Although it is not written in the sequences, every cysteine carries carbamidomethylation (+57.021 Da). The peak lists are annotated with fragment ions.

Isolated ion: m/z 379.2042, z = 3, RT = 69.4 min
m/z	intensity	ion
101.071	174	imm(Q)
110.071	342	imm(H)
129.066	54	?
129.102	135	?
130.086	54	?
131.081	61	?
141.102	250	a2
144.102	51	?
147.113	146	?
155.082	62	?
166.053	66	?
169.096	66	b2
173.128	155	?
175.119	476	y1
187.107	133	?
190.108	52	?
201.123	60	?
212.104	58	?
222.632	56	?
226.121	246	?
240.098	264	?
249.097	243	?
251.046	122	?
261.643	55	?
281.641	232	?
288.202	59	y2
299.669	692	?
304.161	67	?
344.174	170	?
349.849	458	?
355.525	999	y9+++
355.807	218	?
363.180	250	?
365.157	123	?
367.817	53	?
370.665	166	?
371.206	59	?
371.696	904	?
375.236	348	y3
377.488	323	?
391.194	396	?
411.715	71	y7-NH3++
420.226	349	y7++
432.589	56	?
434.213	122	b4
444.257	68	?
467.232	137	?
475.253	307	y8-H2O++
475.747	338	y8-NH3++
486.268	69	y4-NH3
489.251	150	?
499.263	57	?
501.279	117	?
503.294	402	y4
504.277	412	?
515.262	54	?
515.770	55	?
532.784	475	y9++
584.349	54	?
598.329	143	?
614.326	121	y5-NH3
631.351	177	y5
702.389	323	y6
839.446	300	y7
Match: APQHAQQSIR [99%]
Modified residues: none | Chemical formula: C47H78N18O15 | Precursor error: +1.2 ppm | Protein match: Cyclin-A2 (CCNA2, P20248) | Protein's organism: Homo sapiens | Neutral mass: 1134.591 Da

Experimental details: The sample was prepared from Homo sapiens. Sample conditions: extract: multidrug inhibitor bead kinase enrichment; method: 2 m monolithic silica-C18 column, Q Exactive. The protease used was trypsin. Frag. method: HCD.